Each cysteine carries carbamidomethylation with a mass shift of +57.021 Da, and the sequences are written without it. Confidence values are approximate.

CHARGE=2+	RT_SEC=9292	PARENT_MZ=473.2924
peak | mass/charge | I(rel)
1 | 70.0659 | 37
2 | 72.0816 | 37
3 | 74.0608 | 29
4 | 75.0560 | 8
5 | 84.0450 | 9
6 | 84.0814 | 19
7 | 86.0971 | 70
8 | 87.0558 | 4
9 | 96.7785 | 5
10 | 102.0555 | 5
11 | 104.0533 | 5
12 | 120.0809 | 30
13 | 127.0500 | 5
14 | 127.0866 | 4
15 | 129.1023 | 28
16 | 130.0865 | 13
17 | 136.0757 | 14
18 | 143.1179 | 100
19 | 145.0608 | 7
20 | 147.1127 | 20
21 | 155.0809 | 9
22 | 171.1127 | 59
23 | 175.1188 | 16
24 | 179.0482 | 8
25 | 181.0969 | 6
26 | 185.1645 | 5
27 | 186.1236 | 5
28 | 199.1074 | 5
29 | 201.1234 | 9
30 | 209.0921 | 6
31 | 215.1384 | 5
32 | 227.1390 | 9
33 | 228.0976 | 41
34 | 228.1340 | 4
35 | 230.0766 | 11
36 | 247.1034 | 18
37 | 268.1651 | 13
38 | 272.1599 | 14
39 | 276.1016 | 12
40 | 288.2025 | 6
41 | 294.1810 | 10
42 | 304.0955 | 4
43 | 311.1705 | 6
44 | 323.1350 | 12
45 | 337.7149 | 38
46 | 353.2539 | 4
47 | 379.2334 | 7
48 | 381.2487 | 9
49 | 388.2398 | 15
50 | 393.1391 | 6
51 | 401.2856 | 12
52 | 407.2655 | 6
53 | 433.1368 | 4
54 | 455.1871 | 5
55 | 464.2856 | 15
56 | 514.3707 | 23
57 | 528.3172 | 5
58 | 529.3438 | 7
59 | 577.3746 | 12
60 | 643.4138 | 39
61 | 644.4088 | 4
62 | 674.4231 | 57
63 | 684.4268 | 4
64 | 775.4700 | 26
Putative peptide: GITPGLLFK, probability 98%
Calculated monoisotopic mass: 944.5695 Da
Backbone bonds with an ion: 6 of 8
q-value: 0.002
Measured neutral mass: 944.570 Da
Order not fixed by the main ion series: G1-I2, G5-L6
What each peak is:
70.0659	immonium P
74.0608	immonium T
84.0814	immonium K-NH3
86.0971	immonium L/I
120.0809	immonium F
127.0866	internal PG-CO
129.1023	y1-H2O
130.0865	y1-NH3
143.1179	a2
147.1127	y1
155.0809	internal PG
171.1127	b2
181.0969	internal TP-H2O
199.1074	internal TP
215.1384	internal IT
268.1651	internal PGL
272.1599	b3
294.1810	y2
337.7149	y6++
379.2334	y7-H2O++
381.2487	internal PGLL
388.2398	y7++
407.2655	y3
464.2856	parent-H2O++
528.3172	internal PGLLF
577.3746	y5
674.4231	y6
775.4700	y7

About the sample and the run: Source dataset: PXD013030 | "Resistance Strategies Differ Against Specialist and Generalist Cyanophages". The sample: organism: Synechococcus; treatment: cyanophage infection. Digestion protease: trypsin. Fragmentation was carried out by HCD, with Q Exactive as the instrument.